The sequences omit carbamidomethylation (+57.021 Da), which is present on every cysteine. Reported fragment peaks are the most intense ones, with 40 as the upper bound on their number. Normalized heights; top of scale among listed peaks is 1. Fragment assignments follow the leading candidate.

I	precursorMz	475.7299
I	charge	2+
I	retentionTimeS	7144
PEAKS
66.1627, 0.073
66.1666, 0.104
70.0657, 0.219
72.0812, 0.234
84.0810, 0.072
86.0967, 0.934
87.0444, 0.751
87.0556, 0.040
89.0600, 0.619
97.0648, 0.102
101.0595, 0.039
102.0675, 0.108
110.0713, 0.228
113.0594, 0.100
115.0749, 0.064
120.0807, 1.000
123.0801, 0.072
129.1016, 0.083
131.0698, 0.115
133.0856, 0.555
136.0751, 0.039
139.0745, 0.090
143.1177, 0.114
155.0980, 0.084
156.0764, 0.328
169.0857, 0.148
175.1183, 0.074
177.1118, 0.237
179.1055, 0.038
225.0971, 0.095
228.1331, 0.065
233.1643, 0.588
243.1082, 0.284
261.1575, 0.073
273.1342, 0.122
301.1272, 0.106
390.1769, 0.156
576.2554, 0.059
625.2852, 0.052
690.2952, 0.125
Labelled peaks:
86.0967 → immonium L/I
87.0556 → immonium N
110.0713 → immonium H
120.0807 → immonium F
156.0764 → y(1)
225.0971 → y(2)-H2O
228.1331 → internal-IN
233.1643 → a(2)
243.1082 → y(2)
261.1575 → b(2)
273.1342 → internal-NW-CO
301.1272 → internal-NW
390.1769 → y(3)
576.2554 → y(4)
690.2952 → y(5)
Top candidate: FINWFSH [0.99]
Modified residues: none
Chemical formula: C48H59N11O10
Calculated mass: 949.4446 Da
Precursor mass error: +0.6 ppm
Explained intensity: 50%
Backbone bonds with an ion: 5 of 6
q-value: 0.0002
Protein match: Nuclear cap-binding protein subunit 1 (Ncbp1, Q3UYV9)
Residues: 413-419
Observed mass: 949.445 Da
Peptide ends: one end was not made by the enzyme
Order not fixed by the main ion series: F1-I2

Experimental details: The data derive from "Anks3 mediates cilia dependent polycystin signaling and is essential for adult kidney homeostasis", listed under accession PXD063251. The analysed material came from Mus musculus. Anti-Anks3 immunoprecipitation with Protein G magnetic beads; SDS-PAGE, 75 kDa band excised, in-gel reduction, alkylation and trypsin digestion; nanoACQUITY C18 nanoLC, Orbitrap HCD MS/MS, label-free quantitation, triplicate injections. Experimental condition: strain: Pkd1 flox/flox; Pax8rtTA; TetOCre; material: primary kidney cell culture; extract: anti-Anks3 immunoprecipitate, 75 kDa gel band. Proteolytic enzyme: trypsin. The instrument was Q Exactive Plus.